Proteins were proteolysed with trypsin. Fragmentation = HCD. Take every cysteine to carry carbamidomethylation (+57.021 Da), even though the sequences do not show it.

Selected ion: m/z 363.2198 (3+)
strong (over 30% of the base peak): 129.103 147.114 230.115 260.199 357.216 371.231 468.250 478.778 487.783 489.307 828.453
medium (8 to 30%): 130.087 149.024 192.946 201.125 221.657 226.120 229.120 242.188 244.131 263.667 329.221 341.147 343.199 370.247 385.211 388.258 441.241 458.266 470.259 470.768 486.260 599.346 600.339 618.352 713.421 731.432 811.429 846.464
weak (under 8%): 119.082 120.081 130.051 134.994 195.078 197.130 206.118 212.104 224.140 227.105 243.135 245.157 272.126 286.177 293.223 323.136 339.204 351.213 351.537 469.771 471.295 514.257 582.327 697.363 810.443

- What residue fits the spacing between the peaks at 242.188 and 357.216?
  Gap 115.028: aspartate (D), residue mass 115.027.

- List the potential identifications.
  #1 IKDLETQLK 0.99

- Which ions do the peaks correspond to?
  - 129.103: y1-18
- 130.087: y1-17
- 147.114: y1
- 201.125: int. DL-28
- 212.104: int. TQ-18
- 229.120: int. DL
- 230.115: int. TQ
- 242.188: b2
- 243.135: int. LE
- 244.131: int. KD
- 245.157: y4(2+)
- 260.199: y2
- 329.221: a3
- 339.204: b3-18
- 343.199: int. TQL
- 357.216: b3
- 370.247: y3-18
- 371.231: y3-17
- 388.258: y3
- 471.295: y4-18
- 478.778: y8-18(2+)
- 486.260: int. KDLE
- 487.783: y8(2+)
- 489.307: y4
- 599.346: b5
- 600.339: y5-18
- 618.352: y5
- 713.421: y6-18
- 731.432: y6
- 810.443: b7-18
- 811.429: b7-17
- 828.453: b7
- 846.464: y7